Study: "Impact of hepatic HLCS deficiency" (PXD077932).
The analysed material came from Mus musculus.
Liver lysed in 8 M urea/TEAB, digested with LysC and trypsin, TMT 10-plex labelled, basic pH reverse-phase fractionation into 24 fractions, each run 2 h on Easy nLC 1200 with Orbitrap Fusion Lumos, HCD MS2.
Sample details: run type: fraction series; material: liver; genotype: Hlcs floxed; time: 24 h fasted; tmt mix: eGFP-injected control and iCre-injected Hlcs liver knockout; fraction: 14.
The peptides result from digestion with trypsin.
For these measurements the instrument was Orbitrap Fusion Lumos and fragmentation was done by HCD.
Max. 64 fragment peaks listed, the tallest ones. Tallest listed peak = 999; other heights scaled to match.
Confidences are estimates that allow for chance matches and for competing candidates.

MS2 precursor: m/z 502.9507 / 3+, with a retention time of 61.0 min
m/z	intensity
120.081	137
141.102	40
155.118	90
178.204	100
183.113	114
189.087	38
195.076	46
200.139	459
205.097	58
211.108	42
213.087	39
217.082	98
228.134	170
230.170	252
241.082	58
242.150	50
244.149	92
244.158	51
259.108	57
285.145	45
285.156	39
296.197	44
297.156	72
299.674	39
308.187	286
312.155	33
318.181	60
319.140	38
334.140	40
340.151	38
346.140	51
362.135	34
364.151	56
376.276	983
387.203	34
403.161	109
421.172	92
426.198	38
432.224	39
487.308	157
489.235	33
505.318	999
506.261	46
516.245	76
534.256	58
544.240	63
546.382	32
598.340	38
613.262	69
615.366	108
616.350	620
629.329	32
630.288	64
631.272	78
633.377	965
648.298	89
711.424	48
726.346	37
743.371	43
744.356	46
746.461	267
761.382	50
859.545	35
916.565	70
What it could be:
* NLSEFGLIQEK(tmt)	0.99
Elemental formula: C65[13C]4H112N15[15N]O21; Theoretical neutral mass: 1505.8292 Da; Share of listed intensity explained: 80%; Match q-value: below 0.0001; Observed mass: 1505.830 Da
Interpreted peaks: 505.318: y2, 376.276: y1, 633.377: y3, 616.350: y3-NH3, 200.139: a2, 308.187: y3-H2O++, 746.461: y4, 230.170: cleaved tag, 228.134: b2, 487.308: y2-H2O, 120.081: imm(F), 615.366: y3-H2O, 217.082: int(SE), 421.172: int(SEFG), 648.298: b6, 631.272: b6-NH3, 297.156: b3-H2O, 916.565: y6, 630.288: b6-H2O, 318.181: int(FGL), 205.097: int(FG), 364.151: int(SEF), 346.140: int(SEF-H2O), 244.158: y2-H2O++, 242.150: int(IQ), 761.382: b7, 744.356: b7-NH3, 743.371: b7-H2O, 211.108: b2-NH3, 334.140: int(EFG), 189.087: int(SE-CO), 426.198: b4-H2O, 859.545: y5